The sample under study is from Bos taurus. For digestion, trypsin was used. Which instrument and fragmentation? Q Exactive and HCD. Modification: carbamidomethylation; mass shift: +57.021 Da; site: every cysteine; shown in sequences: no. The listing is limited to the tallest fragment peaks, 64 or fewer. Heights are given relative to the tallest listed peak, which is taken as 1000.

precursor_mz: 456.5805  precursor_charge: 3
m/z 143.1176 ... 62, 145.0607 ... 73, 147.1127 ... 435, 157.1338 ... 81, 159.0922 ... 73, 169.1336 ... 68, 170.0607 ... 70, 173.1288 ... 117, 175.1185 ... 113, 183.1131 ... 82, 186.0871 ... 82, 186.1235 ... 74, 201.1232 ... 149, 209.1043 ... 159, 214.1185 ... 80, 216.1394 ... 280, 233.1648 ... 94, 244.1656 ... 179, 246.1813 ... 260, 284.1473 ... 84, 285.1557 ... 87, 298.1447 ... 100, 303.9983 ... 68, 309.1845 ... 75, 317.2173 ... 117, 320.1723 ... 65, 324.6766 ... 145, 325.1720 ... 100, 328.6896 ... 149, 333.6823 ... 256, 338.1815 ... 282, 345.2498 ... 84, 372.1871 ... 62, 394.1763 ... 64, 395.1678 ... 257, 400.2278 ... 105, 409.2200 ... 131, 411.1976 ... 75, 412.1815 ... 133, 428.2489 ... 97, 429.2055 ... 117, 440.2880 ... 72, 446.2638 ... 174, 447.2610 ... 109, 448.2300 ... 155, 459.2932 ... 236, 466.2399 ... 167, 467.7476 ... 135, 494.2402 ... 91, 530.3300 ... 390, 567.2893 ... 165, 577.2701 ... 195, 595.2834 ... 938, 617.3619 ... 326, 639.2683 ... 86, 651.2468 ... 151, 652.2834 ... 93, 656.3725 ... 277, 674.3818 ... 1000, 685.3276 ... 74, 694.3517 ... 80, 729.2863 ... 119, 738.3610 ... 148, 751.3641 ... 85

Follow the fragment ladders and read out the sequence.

Precursor m/z 456.5805 at 3+ works out to 1366.720 Da neutral mass.

y ions: C-terminus first, starting mass water plus a proton (19.018):
y1 147.1127: +128.0949 = K
y2 246.1813: +99.0686 = V
y3 345.2498: +99.0685 = V
y4 459.2932: +114.0434 = N
y5 530.3300: +71.0368 = A
y6 617.3619: +87.0319 = S
y7 674.3818: +57.0199 = G
Remainder from the last y ion to MH+: 693.35 = a gap, left open

Beginning at a proton (1.007), read the b ions from the N-terminus:
b2 201.1232: +200.1159 = tentatively L/I + S, or T + V, order unknown
b3 338.1815: +137.0583 = H
b4 409.2200: +71.0385 = A
b5 466.2399: +57.0199 = G
b6 595.2834: +129.0435 = E
b7 694.3517: +99.0683 = V

Together the steps give (200.1159 Da)HAGEVGSANVVK, with each open stretch written as its mass.

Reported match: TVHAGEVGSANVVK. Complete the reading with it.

200.1159 = TV (calculated 200.116)
Total: 1366.720 Da calculated, 1366.720 Da from the precursor.

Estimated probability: 99%
Peaks accounted for:
y1 147.11
y2 246.18
y3 345.25
y3++ 173.13
y4 459.29
y5 530.33
y6 617.36
y6++ 309.18
y7 674.38
b2 201.12
b3 338.18
b4 409.22
b5 466.24
b6 595.28
b6++ 298.14
b7 694.35
y7-H2O 656.37
y7-H2O++ 328.69
b2-H2O 183.11
b3-H2O 320.17
b5-H2O 448.23
b6-H2O 577.27
a6 567.29
int GS 145.06
int AN 186.09
int NV-CO 186.12
int HA 209.10
int NV 214.12
int ANV 285.16
int SANV 372.19
int HAGE 395.17